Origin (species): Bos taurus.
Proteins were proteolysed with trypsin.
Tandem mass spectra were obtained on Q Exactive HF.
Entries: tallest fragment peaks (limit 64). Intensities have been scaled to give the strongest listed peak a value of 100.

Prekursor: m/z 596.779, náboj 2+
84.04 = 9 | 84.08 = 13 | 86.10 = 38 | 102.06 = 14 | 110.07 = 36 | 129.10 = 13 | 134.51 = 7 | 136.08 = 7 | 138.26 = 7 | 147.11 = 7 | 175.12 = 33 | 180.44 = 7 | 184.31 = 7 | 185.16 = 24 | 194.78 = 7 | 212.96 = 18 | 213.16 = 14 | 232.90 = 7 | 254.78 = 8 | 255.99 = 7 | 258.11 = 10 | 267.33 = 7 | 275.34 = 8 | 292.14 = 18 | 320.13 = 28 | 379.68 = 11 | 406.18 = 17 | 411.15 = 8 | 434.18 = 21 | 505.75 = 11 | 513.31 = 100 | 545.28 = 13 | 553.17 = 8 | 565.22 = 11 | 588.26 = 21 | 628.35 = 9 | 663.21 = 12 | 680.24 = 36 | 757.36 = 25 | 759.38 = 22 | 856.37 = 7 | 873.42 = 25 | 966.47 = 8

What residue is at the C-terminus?
Arginine (R).

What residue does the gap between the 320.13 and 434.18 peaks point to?
Gap 114.05: asparagine (N), residue mass 114.04.

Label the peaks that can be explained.
- y1, 175.12
- y4, 513.31
- y5, 628.35
- y6, 759.38
- y7, 873.42
- y8++, 505.75
- b3, 320.13
- b4, 434.18
- b5, 565.22
- b6, 680.24
- a1, 84.04
- a3, 292.14
- precursor-NH3++, 588.26
- imm. L/I, 86.10
- imm. H, 110.07

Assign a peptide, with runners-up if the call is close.
[Gln->pyro-Glu]-QAHNMDPQLR (confidence 0.99)

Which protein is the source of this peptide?
Fatty acid synthase (FASN, Q71SP7), residues 71 to 80.